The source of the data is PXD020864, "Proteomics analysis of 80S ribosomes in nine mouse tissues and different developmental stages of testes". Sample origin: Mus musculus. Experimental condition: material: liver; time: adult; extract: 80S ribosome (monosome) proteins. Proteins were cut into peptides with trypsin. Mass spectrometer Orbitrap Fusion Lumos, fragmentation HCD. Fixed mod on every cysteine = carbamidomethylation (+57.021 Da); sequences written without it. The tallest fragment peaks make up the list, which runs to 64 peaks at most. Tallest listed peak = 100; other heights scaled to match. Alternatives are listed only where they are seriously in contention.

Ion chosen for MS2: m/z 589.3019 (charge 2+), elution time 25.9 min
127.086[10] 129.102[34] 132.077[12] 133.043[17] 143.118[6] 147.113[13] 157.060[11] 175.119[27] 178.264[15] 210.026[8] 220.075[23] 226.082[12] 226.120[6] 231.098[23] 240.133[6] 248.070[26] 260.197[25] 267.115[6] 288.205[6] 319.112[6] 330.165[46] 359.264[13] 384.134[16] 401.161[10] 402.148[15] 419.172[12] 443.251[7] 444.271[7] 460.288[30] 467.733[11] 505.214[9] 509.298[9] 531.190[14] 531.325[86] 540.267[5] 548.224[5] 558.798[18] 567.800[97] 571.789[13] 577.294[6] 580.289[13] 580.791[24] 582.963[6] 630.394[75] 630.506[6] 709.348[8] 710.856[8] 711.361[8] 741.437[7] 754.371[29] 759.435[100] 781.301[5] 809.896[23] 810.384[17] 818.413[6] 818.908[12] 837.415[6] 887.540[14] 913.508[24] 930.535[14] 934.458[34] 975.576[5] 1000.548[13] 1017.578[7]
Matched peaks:
  759.435 y(7)
  531.325 y(5)
  630.394 y(6)
  460.288 y(4)
  175.119 y(1)
  248.070 b(2)
  913.508 y(8)-17
  580.791 precursor-17^2
  220.075 a(2)
  133.043 a(1)
  402.148 b(3)-17
  930.535 y(8)
  531.190 b(4)-17
  1000.548 y(9)-17
  419.172 b(3)
  401.161 b(3)-18
  1017.578 y(9)
  741.437 y(7)-18
  288.205 y(2)
ID: CSK[+43.0058]EVATAIR
Assignment confidence: highly likely, 85%
Alternative assignments: [+43.0058]-CSKEVATAIR, less likely, 5%
Mods: carbamylation on K3 | Precursor mass error: -2.4 ppm | Cleavages seen: 8 of 9 | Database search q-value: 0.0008 | Source protein: Small ribosomal subunit protein uS5 (Rps2, P25444)